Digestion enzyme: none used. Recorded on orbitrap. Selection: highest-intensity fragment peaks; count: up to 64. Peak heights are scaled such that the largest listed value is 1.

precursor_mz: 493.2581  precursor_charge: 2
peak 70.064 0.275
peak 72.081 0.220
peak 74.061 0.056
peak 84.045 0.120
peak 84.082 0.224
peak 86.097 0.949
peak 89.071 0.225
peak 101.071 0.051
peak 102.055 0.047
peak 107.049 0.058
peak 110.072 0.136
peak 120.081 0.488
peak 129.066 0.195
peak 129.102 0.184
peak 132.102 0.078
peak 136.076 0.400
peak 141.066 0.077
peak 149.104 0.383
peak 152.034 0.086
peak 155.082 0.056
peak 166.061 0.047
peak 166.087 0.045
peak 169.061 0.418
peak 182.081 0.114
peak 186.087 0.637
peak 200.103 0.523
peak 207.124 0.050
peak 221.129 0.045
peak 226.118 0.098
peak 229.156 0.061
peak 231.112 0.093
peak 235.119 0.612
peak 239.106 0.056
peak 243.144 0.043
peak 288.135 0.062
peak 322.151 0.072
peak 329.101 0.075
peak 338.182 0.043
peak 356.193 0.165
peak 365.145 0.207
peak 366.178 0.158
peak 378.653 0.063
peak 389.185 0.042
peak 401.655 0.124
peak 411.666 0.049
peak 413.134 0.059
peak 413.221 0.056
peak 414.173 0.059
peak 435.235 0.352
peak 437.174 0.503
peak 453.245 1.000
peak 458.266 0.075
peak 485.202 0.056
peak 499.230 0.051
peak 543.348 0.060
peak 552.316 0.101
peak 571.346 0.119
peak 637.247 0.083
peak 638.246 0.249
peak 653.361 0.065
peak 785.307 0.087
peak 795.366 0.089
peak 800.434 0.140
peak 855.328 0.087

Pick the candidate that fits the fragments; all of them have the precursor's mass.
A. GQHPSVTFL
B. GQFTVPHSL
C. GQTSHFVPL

B
Matched b and y ions per candidate: 3 for A, 7 for B and 4 for C.

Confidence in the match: firm, 99%
What each peak is: 453.245 y4 | 86.097 imm(L/I) | 186.087 b2 | 235.119 internal PH | 120.081 imm(F) | 169.061 b2-NH3 | 435.235 y4-H2O | 70.064 imm(P) | 72.081 imm(V) | 356.193 y3 | 800.434 y7 | 110.072 imm(H) | 84.045 imm(Q-NH3) | 552.316 y5 | 132.102 y1 | 322.151 internal PHS | 653.361 y6 | 74.061 imm(T) | 101.071 imm(Q) | 207.124 internal PH-CO | 338.182 y3-H2O